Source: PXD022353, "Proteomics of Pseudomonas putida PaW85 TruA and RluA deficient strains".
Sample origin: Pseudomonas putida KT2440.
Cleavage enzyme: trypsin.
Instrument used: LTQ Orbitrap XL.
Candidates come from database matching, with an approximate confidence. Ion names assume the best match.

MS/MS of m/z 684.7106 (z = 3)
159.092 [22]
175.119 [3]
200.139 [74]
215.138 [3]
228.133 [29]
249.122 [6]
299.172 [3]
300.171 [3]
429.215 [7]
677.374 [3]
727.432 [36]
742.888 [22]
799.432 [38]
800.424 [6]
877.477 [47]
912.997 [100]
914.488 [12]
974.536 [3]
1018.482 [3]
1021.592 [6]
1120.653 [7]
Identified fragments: 175.119 y1, 742.888 y14++, 799.432 y15++, 877.477 y17++, 912.997 y18++, 228.133 b2, 299.172 b3, 677.374 b14++, 200.139 a2, 159.092 imm W
Possible peptides: {"NIAGVLMAIGAGERPVAWAR": 0.90}
Elemental formula: C91H150N28O24S | Theoretical neutral mass: 2051.1098 Da | Precursor mass error: +0.1 ppm | Matched intensity: 79% | Cleavages seen: 6 of 19 | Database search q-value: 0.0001 | Source protein: tRNA pseudouridine synthase A (truA, A0A140FW51) | Protein positions: 216-235 | Species: Pseudomonas putida | Measured neutral mass: 2051.110 Da | Stretches of unproven order: N1-I2, G4-V5, M7-R14, P15-A19